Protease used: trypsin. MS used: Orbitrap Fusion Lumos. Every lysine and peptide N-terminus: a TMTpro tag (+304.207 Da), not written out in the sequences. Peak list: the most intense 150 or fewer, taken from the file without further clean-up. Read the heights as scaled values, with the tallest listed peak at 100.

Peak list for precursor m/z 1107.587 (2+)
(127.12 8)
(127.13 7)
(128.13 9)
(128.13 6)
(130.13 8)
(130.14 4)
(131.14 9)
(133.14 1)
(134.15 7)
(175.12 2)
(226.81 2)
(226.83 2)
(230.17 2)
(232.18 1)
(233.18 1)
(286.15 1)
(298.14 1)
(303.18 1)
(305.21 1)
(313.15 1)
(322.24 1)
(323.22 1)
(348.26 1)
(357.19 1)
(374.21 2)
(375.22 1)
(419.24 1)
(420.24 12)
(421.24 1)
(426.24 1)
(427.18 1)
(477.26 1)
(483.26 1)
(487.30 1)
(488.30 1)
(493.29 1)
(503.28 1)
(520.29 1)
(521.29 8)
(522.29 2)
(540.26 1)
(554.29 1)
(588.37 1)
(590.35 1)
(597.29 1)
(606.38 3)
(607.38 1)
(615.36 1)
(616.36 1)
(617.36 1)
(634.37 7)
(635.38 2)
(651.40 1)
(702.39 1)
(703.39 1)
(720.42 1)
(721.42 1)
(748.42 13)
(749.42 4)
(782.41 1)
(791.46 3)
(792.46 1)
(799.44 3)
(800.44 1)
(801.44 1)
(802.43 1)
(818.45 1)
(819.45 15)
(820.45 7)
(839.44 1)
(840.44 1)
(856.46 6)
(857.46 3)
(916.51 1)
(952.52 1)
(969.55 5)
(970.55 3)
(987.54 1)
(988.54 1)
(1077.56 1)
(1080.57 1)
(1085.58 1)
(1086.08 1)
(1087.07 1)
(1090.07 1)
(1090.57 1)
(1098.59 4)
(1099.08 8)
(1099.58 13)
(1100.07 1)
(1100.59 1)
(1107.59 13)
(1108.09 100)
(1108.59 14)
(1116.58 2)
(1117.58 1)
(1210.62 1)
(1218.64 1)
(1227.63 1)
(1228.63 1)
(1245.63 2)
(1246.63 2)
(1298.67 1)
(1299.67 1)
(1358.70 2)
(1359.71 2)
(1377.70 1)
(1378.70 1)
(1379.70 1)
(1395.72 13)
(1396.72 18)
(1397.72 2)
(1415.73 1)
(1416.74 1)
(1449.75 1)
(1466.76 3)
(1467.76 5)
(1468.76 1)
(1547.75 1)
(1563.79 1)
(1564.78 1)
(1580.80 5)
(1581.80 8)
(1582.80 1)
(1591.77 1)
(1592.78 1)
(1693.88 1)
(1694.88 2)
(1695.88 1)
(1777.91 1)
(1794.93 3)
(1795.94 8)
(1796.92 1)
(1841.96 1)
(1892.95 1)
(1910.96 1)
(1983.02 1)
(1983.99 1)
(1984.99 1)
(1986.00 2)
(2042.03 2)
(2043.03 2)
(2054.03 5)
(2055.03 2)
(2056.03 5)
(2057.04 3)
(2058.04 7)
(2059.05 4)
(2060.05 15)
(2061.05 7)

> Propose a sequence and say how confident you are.
DTINAPAEELGPSQLAQR [99%]

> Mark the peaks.
127.12 [tag reporter], 127.13 [tag reporter], 128.13 [tag reporter], 128.13 [tag reporter], 130.13 [tag reporter], 130.14 [tag reporter], 131.14 [tag reporter], 133.14 [tag reporter], 134.15 [tag reporter], 175.12 [y1], 286.15 [y2-NH3], 298.14 [internal PAE], 303.18 [y2], 305.21 [tag ion], 313.15 [internal PSQ], 357.19 [y3-NH3], 374.21 [y3], 375.22 [y3 M+1], 420.24 [b1], 421.24 [b1 M+1], 426.24 [internal PSQL], 427.18 [internal PAEE], 487.30 [y4], 488.30 [y4 M+1], 493.29 [a2], 503.28 [b2-H2O], 521.29 [b2], 522.29 [b2 M+1], 540.26 [internal PAEEL], 597.29 [internal PAEELG], 606.38 [a3], 607.38 [a3 M+1], 615.36 [y5], 616.36 [b3-H2O], 617.36 [b3-H2O M+1], 634.37 [b3], 635.38 [b3 M+1], 702.39 [y6], 720.42 [a4], 721.42 [a4 M+1], 748.42 [b4], 749.42 [b4 M+1], 782.41 [y7-NH3], 791.46 [a5], 792.46 [a5 M+1], 799.44 [y7], 800.44 [y7 M+1], 801.44 [y7 M+2], 819.45 [b5], 820.45 [b5 M+1], 839.44 [y8-NH3], 840.44 [y8-NH3 M+1], 856.46 [y8], 857.46 [y8 M+1], 916.51 [b6], 952.52 [y9-NH3], 969.55 [y9], 970.55 [y9 M+1], 987.54 [b7], 988.54 [b7 M+1], 1080.57 [y10-H2O], 1098.59 [y10], 1099.08 [precursor-NH3^2], 1099.58 [precursor-NH3^2 M+1], 1100.07 [precursor-NH3^2 M+2], 1107.59 [precursor^2], 1116.58 [b8], 1117.58 [b8 M+1], 1227.63 [y11], 1228.63 [y11 M+1], 1245.63 [b9], 1246.63 [b9 M+1], 1298.67 [y12], 1299.67 [y12 M+1], 1358.70 [b10], 1359.71 [b10 M+1], 1377.70 [y13-H2O], 1378.70 [y13-NH3], 1379.70 [y13-NH3 M+1], 1395.72 [y13], 1396.72 [y13 M+1], 1397.72 [y13 M+2], 1415.73 [b11], 1416.74 [b11 M+1], 1466.76 [y14], 1467.76 [y14 M+1], 1468.76 [y14 M+2], 1580.80 [y15], 1581.80 [b13-H2O], 1582.80 [b13-H2O M+1], 1693.88 [y16], 1777.91 [y17-NH3], 1794.93 [y17]